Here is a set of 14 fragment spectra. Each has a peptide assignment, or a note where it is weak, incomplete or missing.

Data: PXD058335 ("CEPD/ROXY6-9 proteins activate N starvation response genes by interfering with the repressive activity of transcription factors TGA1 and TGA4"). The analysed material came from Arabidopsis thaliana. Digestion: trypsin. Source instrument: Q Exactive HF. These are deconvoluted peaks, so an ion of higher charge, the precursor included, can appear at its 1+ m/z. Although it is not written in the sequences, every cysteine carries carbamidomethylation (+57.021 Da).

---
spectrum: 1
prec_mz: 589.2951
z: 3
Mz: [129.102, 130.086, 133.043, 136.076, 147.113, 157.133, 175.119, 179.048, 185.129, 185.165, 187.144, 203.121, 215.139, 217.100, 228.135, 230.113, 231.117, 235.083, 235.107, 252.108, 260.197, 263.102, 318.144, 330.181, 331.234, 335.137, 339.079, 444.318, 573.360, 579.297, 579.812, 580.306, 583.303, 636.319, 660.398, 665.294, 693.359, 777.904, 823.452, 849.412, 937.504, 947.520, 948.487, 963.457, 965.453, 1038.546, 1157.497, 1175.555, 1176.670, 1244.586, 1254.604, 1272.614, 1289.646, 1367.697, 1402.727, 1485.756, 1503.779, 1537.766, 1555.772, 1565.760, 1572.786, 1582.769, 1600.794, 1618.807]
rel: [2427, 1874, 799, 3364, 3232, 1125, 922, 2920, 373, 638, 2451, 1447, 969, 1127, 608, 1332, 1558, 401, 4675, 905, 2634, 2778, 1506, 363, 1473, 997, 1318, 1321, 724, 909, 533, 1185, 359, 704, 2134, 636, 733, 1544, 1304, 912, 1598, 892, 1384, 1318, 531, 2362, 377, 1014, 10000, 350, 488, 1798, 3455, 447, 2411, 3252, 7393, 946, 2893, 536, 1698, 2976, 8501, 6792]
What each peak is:
129.102  y1-H2O+
130.086  y1-NH3+
136.076  Y immonium
147.113  y1+
157.133  int. LA-CO
185.129  int. LA
187.144  int. TL-CO
215.139  int. TL
228.135  int. LN
235.107  a2+
252.108  int. NH
260.197  y2+
263.102  b2+
331.234  y3+
444.318  y4+
573.360  y5+
579.297  y10-H2O++
636.319  y11-H2O++
660.398  y6+
693.359  y12-NH3++
823.452  y7+
937.504  y8+
1038.546  y9+
1272.614  y11-NH3+
1289.646  y11+
1402.727  y12+
1485.756  y13-H2O+
1503.779  y13+
Best match: [Formyl]-FSTLNHTNYSELALK
ID confidence: less likely, 30%
Close rivals: FST[Formyl]LNHTNYSELALK - less likely, 30%; FS[Formyl]TLNHTNYSELALK - less likely, 15%
Too few site-determining ions to place the modification firmly.

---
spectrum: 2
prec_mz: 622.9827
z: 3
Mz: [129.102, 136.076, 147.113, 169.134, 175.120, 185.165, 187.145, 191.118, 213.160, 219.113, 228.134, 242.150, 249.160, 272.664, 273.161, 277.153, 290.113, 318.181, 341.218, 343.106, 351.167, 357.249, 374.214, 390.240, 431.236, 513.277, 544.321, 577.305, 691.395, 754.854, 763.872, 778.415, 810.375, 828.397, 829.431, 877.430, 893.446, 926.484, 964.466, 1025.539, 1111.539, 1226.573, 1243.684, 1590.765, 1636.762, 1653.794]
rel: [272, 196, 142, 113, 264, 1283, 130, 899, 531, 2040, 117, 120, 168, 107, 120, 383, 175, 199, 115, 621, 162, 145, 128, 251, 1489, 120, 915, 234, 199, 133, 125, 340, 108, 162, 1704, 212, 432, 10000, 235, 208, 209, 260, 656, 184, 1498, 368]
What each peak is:
175.120  y1+
185.165  a2+
213.160  b2+
242.150  int. LGA
272.664  y5++
318.181  int. FLG
341.218  b3+
374.214  y3+
431.236  y4+
544.321  y5+
691.395  y6+
754.854  y14-H2O++
763.872  y14++
778.415  y7+
877.430  y16++
893.446  y8+
964.466  y9+
1111.539  y10+
1226.573  y11+
1636.762  y15-H2O+
Best match: IVQS[Formyl]GKDFADSFLGAQR
ID confidence: highly likely, 85%
Precursor mass error: -0.5 ppm

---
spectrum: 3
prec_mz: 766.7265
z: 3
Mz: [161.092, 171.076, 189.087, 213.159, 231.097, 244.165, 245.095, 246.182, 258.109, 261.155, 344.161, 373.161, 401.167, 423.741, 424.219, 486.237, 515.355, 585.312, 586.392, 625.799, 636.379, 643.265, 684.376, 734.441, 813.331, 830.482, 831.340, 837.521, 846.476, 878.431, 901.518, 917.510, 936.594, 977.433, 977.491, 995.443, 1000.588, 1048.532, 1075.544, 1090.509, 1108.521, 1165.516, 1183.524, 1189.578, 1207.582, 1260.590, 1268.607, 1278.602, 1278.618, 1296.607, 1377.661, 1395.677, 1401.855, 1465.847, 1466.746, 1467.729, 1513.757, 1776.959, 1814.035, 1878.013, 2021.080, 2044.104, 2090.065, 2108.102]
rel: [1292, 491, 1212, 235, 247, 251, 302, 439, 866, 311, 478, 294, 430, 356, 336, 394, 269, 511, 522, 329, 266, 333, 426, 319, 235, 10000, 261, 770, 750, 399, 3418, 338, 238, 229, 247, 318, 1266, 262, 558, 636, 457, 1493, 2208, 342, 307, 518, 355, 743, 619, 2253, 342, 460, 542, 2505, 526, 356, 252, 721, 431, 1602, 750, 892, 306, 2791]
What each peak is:
161.092  a2+
171.076  b2-H2O+
189.087  b2+
246.182  y2+
258.109  b3-H2O+
423.741  y8++
515.355  y5+
586.392  y6+
846.476  y8+
917.510  y9+
Best match: TSSETSSHPPGTIVAPM[Dioxidation]AGLVVK
ID confidence: about even, 40%

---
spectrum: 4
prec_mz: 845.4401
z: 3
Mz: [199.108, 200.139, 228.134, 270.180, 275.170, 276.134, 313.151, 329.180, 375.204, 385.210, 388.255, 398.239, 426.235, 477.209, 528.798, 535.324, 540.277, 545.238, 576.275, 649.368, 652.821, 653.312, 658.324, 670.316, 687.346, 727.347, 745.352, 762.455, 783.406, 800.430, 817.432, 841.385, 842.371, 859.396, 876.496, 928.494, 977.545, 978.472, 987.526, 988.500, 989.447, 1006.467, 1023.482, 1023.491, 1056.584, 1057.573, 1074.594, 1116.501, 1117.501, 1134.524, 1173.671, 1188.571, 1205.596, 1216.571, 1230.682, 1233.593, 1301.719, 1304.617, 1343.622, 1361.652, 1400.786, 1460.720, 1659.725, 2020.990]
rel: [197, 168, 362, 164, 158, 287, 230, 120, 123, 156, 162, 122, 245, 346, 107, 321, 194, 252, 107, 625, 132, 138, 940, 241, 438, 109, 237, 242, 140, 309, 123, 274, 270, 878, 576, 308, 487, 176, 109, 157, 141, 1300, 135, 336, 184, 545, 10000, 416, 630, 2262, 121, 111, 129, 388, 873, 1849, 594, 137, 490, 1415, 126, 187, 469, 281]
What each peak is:
199.108  int. PT
200.139  int. QV-CO
228.134  int. QV
270.180  b2+
275.170  y2+
276.134  int. FQ
313.151  int. PTN
329.180  int. TNI
375.204  int. FQV
385.210  b3+
388.255  y3+
426.235  int. PTNI
477.209  int. SNFQ
528.798  y9-H2O++
535.324  y4+
540.277  int. PTNIN
545.238  b4+
649.368  y5+
652.821  b11++
658.324  b5+
687.346  int. PTNINF
727.347  b6-H2O+
745.352  b6+
762.455  y6+
841.385  b7-H2O+
842.371  b7-NH3+
859.396  b7+
876.496  y7+
977.545  y8+
978.472  a8+
989.447  b8-NH3+
1006.467  b8+
1056.584  y9-H2O+
1057.573  y9-NH3+
1074.594  y9+
1116.501  b9-H2O+
1117.501  b9-NH3+
1134.524  b9+
1173.671  y10+
1205.596  a10+
1216.571  b10-NH3+
1230.682  y11+
1233.593  b10+
1301.719  y12+
1304.617  b11+
1361.652  b12+
1400.786  y13+
1460.720  b13+
Best match: [Formyl]-LKDCLSNFQVAGVPTNINFLQK
ID confidence: highly likely, 90%
Precursor mass error: -0.6 ppm

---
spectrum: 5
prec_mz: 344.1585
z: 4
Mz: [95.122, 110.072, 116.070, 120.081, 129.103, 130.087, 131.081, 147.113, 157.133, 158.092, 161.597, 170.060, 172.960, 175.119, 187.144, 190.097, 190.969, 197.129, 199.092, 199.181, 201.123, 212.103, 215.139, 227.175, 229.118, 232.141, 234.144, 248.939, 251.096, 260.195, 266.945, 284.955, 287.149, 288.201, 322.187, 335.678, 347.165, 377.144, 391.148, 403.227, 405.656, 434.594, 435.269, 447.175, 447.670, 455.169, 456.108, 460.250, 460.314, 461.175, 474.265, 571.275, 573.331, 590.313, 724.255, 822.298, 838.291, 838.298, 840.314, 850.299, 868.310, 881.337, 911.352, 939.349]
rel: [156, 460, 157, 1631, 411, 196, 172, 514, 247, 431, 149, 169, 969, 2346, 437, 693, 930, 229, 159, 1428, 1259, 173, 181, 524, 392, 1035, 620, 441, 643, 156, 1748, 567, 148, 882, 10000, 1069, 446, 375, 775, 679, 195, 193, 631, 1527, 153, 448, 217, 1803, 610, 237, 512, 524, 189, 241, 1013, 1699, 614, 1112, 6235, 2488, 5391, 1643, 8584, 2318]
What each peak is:
120.081  F immonium
158.092  y1-NH3+
161.597  y2++
175.119  y1+
322.187  y2+
435.269  y3+
724.255  b7+
840.314  a9+
850.299  b9-H2O+
868.310  b9+
911.352  a10+
939.349  b10+
Best match: AGQQVSDGSALFR + a calcium ion in place of two protons (+37.947 Da) (site open)
ID confidence: highly likely, 90%

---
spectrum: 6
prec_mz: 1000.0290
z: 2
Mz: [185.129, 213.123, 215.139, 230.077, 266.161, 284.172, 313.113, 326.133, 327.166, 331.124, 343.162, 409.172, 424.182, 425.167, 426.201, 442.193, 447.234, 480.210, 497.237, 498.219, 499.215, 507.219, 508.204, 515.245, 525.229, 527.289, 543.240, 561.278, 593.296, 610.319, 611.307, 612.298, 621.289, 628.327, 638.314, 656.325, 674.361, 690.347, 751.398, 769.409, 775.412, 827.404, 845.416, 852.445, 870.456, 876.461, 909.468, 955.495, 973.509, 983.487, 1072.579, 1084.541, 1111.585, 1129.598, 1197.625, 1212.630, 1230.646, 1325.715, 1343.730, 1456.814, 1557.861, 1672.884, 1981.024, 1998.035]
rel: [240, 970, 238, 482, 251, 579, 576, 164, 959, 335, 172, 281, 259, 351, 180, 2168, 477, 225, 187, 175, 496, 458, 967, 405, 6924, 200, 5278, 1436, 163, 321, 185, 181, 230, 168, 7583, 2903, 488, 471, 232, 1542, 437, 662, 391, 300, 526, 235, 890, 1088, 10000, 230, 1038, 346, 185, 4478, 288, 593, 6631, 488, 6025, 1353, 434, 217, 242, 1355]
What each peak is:
185.129  a2+
213.123  b2+
215.139  int. TI
230.077  int. ND
266.161  y2-H2O+
284.172  y2+
313.113  int. NDT-H2O
327.166  b3+
331.124  int. NDT
343.162  int. LND
424.182  b4-H2O+
425.167  b4-NH3+
442.193  b4+
447.234  y3+
515.245  a5+
525.229  b5-H2O+
543.240  b5+
561.278  y4+
628.327  a6+
638.314  b6-H2O+
656.325  b6+
674.361  y5+
690.347  int. PTTINY
751.398  b7-H2O+
769.409  b7+
775.412  y6+
852.445  b8-H2O+
870.456  b8+
876.461  y7+
909.468  b9-H2O+
955.495  y8-H2O+
973.509  y8+
1072.579  y9+
1111.585  y10-H2O+
1129.598  y10+
1212.630  y11-H2O+
1230.646  y11+
1343.730  y12+
1456.814  y13+
1557.861  y14+
1672.884  y15+
Best match: [Formyl]-ALNDTIITGVPTTINYHK
ID confidence: highly likely, 90%
Precursor mass error: +0.6 ppm

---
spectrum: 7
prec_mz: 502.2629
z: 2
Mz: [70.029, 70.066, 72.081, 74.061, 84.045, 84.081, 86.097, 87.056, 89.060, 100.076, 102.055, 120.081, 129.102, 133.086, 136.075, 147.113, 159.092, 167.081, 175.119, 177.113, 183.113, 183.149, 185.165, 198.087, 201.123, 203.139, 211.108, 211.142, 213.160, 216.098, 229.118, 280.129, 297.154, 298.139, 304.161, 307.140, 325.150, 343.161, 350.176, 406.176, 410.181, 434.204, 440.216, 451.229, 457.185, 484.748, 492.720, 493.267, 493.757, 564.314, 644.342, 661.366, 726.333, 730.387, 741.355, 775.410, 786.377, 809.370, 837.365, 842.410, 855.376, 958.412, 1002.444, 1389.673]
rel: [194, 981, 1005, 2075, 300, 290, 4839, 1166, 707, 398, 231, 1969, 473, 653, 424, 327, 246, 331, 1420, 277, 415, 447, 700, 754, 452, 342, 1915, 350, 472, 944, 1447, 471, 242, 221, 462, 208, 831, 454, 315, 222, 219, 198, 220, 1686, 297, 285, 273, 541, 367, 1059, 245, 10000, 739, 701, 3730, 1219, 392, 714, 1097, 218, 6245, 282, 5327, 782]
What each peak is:
70.066  P immonium
72.081  V immonium
74.061  T immonium
84.045  E-H2O immonium
86.097  L/I immonium
87.056  N immonium
100.076  a1+
102.055  E immonium
120.081  F immonium
175.119  y1+
183.149  int. PL-CO
198.087  int. TN-H2O
201.123  a2+
211.108  b2-H2O+
211.142  int. PL
216.098  int. TN
229.118  b2+
304.161  y2+
325.150  b3-H2O+
343.161  b3+
434.204  y3-NH3+
440.216  b4+
451.229  y3+
564.314  y4+
644.342  y5-NH3+
661.366  y5+
775.410  y6+
Best match: [Formyl]-VTNPLFER
ID confidence: more likely than not, 80%
Close rivals: VT[Formyl]NPLFER - less likely, 5%
Too few site-determining ions to place the modification firmly.

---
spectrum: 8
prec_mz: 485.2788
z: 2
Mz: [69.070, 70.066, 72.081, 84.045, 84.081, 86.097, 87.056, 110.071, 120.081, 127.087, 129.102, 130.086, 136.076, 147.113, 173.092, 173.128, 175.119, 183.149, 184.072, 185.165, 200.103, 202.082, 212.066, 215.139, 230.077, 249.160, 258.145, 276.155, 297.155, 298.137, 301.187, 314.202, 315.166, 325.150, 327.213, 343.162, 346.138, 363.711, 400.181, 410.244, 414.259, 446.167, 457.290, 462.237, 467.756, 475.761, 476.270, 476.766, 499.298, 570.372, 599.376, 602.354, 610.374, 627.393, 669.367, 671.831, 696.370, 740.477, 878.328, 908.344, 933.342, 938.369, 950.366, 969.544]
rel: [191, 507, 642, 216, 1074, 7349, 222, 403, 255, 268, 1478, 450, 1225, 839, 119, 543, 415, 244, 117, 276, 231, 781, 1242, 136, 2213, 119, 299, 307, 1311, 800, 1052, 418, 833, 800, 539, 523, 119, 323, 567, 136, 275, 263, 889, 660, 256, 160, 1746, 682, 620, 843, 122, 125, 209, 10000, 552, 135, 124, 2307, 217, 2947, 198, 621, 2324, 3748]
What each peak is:
70.066  P immonium
84.081  K-NH3 immonium
86.097  L/I immonium
87.056  N immonium
129.102  y1-H2O+
130.086  y1-NH3+
147.113  y1+
202.082  a2+
212.066  b2-H2O+
230.077  b2+
258.145  int. SIG
301.187  y3+
314.202  y6++
315.166  a3+
325.150  b3-H2O+
327.213  int. GIR
343.162  b3+
400.181  b4+
414.259  y8++
457.290  y4+
476.270  parent-H2O++
476.766  parent-NH3++
570.372  y5+
627.393  y6+
669.367  b6+
740.477  y7+
969.544  parent+
Best match: [Formyl]-NSIGIRPGK
ID confidence: highly likely, 85%
Precursor mass error: +2.8 ppm

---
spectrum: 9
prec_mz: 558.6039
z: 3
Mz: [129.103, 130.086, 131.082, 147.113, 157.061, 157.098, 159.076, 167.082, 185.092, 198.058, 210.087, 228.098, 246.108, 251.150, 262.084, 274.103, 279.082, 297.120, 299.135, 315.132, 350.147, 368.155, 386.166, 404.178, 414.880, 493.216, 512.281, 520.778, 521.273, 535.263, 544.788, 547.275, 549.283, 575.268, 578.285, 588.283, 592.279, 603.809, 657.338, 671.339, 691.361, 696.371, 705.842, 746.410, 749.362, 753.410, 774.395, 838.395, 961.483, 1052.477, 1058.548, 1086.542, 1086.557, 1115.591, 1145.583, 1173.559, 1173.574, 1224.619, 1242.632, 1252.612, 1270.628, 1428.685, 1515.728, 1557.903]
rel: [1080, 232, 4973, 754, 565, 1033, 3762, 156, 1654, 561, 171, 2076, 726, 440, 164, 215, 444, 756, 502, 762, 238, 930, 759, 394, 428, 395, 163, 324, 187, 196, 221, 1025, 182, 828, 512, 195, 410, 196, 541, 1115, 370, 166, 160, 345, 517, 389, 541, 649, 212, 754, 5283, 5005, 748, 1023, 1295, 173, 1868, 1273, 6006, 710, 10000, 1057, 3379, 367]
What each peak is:
129.103  y1-H2O+
130.086  y1-NH3+
131.082  a2+
147.113  y1+
157.098  int. PS-CO
159.076  b2+
167.082  int. PS-H2O
185.092  int. PS
228.098  b3-H2O+
246.108  b3+
315.132  b4-H2O+
386.166  b5-H2O+
404.178  b5+
512.281  int. PSQAK
520.778  y10-H2O++
547.275  y5+
578.285  y11-H2O++
671.339  y13++
705.842  y14-H2O++
746.410  y7+
749.362  y15-H2O++
1058.548  y10+
1173.574  y11+
1252.612  y12-H2O+
1270.628  y12+
1428.685  y14+
1515.728  y15+
Best match: SASSAPS[Formyl]PSQAKPSSEK
ID confidence: about even, 40%
Close rivals: SASSAPSPSQAKPS[Formyl]SEK - less likely, 20%; SASSAPSPSQAKPSS[Formyl]EK - less likely, 20%; SASSAPSPS[Formyl]QAKPSSEK - less likely, 5%
Too few site-determining ions to place the modification firmly.

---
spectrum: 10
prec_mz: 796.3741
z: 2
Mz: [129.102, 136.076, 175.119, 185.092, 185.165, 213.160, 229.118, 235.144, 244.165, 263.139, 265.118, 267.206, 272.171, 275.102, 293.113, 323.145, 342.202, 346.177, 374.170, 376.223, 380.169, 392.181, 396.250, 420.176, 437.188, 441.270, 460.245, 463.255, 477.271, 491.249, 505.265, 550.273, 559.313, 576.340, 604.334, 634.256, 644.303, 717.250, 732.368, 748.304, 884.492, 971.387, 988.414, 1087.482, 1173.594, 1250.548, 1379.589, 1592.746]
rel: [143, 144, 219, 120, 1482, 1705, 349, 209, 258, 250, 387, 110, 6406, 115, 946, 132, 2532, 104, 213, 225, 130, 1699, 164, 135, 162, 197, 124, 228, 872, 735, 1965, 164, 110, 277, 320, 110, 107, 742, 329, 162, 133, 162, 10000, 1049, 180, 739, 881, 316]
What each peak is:
136.076  Y immonium
175.119  y1+
185.165  a2+
213.160  b2+
229.118  int. VE
235.144  int. YV-CO
263.139  int. YV
265.118  int. EY-CO
272.171  y2+
275.102  int. EY-H2O
293.113  int. EY
342.202  b3+
374.170  int. VEY-H2O
392.181  int. VEY
477.271  a4+
491.249  int. VEYV
505.265  b4+
576.340  a5+
604.334  b5+
634.256  y5+
717.250  int. PE[Methyl]NSCD
748.304  y6+
971.387  y8-NH3+
988.414  y8+
1087.482  y9+
1250.548  y10+
1379.589  y11+
Best match: IVEYVPE[Methyl]NSCDPR
ID confidence: highly likely, 90%
Precursor mass error: -0.7 ppm

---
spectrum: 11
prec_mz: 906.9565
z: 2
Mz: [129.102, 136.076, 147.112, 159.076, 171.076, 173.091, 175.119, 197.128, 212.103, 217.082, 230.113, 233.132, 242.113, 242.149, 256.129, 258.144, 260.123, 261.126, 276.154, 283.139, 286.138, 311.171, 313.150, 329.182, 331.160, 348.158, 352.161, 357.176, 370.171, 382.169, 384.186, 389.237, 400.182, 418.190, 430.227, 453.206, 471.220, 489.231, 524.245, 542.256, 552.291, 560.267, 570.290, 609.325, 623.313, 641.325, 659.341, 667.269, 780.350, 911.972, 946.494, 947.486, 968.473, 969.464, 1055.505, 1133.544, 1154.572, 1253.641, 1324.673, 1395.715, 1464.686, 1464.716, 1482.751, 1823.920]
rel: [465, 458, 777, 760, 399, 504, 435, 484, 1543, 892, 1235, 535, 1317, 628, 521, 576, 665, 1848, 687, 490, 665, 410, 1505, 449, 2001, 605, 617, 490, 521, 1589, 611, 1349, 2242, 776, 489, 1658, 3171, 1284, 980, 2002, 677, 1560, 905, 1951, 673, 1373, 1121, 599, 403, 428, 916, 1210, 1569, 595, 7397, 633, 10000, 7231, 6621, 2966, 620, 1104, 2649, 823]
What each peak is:
129.102  y1-H2O+
136.076  Y immonium
147.112  y1+
159.076  b2+
173.091  int. AT
212.103  b3-H2O+
230.113  b3+
242.113  int. SAT-H2O
242.149  int. AAV
258.144  y2-H2O+
260.123  int. SAT
276.154  y2+
313.150  b4-H2O+
329.182  int. SAAV
331.160  b4+
389.237  y3+
400.182  b5-H2O+
418.190  b5+
471.220  b6-H2O+
489.231  b6+
542.256  b7-H2O+
560.267  b7+
609.325  y5+
641.325  b8-H2O+
659.341  b8+
968.473  y8+
1055.505  y9+
1154.572  y10+
1253.641  y11+
1324.673  y12+
1395.715  y13+
1482.751  y14+
Best match: ASATSAAVVSD[Dehydrated]YVGYLEK
ID confidence: highly likely, 85%
Precursor mass error: +2.4 ppm

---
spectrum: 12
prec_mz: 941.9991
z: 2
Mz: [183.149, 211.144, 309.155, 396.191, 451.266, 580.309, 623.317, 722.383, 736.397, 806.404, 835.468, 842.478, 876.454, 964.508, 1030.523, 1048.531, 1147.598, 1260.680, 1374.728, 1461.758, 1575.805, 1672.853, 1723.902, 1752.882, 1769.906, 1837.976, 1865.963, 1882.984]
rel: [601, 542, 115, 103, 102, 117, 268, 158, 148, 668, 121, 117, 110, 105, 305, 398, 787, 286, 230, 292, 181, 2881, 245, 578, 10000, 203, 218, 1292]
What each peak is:
183.149  a2+
211.144  b2+
309.155  int. PPN
396.191  int. PPNS
451.266  y3+
580.309  y4+
623.317  b6+
722.383  y12-H2O++
736.397  b7+
806.404  y6+
835.468  b8+
876.454  y15-H2O++
964.508  b9+
1030.523  y8-H2O+
1048.531  y8+
1147.598  y9+
1260.680  y10+
1374.728  y11+
1461.758  y12+
1575.805  y13+
1672.853  y14+
1752.882  y15-NH3+
1769.906  y15+
1882.984  parent+
Best match: IPPNSNLVT[Formyl]IPEEIYR
ID confidence: highly likely, 90%
Precursor mass error: +0.0 ppm

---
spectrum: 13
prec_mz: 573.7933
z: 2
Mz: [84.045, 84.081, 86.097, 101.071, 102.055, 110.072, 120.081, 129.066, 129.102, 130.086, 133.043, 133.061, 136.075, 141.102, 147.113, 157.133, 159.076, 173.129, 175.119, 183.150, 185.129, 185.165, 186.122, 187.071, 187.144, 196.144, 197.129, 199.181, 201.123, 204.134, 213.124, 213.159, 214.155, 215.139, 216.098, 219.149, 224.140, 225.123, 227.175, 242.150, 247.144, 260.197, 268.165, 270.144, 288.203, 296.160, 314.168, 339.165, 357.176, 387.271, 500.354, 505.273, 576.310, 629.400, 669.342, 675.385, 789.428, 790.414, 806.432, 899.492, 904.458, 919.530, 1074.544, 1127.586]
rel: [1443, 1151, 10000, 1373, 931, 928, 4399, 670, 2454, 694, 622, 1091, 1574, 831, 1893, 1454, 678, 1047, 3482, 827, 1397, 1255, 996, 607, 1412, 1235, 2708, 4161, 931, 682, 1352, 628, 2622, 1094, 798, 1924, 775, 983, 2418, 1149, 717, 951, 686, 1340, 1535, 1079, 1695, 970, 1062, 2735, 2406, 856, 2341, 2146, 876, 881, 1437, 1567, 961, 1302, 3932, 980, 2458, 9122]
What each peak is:
86.097  L/I immonium
175.119  y1+
185.129  a2+
213.124  b2+
216.098  int. AGS
242.150  a3+
270.144  b3+
339.165  b4-H2O+
357.176  b4+
505.273  y5+
576.310  y6+
675.385  y7+
790.414  y8+
Best match: [Formyl]-LAGSDVATASAR
ID confidence: about even, 55%
Close rivals: LAGS[Formyl]DVATASAR - less likely, 35%
Too few site-determining ions to place the modification firmly.
Protein match: SWI/SNF complex subunit SWI3D (SWI3D, Q8VY05)

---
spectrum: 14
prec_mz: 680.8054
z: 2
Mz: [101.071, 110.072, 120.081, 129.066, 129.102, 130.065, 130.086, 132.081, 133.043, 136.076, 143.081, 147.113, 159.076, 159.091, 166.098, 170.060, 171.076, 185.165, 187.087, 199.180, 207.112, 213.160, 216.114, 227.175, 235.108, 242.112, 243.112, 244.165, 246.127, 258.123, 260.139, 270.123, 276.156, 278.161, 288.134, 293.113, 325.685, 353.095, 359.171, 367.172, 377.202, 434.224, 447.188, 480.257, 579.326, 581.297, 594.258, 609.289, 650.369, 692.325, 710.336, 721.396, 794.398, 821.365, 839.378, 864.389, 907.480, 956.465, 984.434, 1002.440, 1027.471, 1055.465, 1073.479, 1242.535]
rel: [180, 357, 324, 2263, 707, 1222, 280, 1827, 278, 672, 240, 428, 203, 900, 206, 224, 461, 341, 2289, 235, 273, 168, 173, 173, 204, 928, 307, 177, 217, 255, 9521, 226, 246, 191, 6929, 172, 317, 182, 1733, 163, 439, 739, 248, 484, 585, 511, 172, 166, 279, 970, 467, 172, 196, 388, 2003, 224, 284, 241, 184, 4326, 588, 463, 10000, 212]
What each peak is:
120.081  F immonium
129.102  y1-H2O+
130.086  y1-NH3+
136.076  Y immonium
147.113  y1+
159.076  int. GT
159.091  W immonium
207.112  int. AY-CO
235.108  int. AY
258.123  int. WA
260.139  a2+
270.123  b2-H2O+
276.156  y2+
288.134  b2+
293.113  int. YE
359.171  b3+
377.202  y3+
434.224  y4+
581.297  y5+
692.325  y6-H2O+
710.336  y6+
821.365  y7-H2O+
839.378  y7+
984.434  y8-H2O+
1002.440  y8+
1055.465  y9-H2O+
1073.479  y9+
1242.535  y10-NH3+
Best match: TWAYET[Formyl]FGTEK
ID confidence: highly likely, 90%
Precursor mass error: -1.5 ppm